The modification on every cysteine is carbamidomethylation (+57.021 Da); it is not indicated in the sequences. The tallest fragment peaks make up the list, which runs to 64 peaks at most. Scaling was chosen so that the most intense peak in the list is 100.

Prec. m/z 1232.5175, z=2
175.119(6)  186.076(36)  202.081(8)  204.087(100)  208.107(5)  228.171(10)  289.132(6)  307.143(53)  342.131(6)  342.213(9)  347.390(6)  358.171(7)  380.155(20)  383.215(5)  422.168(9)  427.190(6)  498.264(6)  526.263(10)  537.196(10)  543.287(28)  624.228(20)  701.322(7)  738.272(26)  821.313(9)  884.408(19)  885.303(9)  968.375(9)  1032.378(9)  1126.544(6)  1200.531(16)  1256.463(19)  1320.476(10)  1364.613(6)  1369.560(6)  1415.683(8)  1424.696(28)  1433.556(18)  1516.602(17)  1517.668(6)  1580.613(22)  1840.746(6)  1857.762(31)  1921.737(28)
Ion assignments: 307.143 -> y2 +CK, 422.168 -> y3 +D, 537.196 -> y4 +D, 624.228 -> y5 +S, 738.272 -> y6 +N, 885.303 -> y7 +M[+15.9949], 1032.378 -> y8 +F, 1320.476 -> y10 +CQ, 1433.556 -> y11 +L, 1580.613 -> y12 +F, 1921.737 -> y15 +PED, 228.171 -> b2 +VK, 342.213 -> b3 +N, 543.287 -> b5 +SN, 884.408 -> b8 +PED, 289.132 -> y2-18, 821.313 -> y7-64, 968.375 -> y8-64, 1256.463 -> y10-64, 526.263 -> b5-17, 1126.544 -> b10-18, 202.081 -> internal NS, 342.131 -> internal PED
Matches:
1. VKNSNPEDFLCQFM[+15.9949]NSDDCK [0.99]
Modified residues: oxidation on M14; Mass error: +2.6 ppm; Matched intensity: 52%; Organism: Dreissena polymorpha; Precursor neutral mass: 2463.020 Da

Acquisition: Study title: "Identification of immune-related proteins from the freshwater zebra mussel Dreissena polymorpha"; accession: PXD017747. Material from Dreissena polymorpha was analysed. Peptides were generated by digestion with trypsin. Instrument = Q Exactive HF.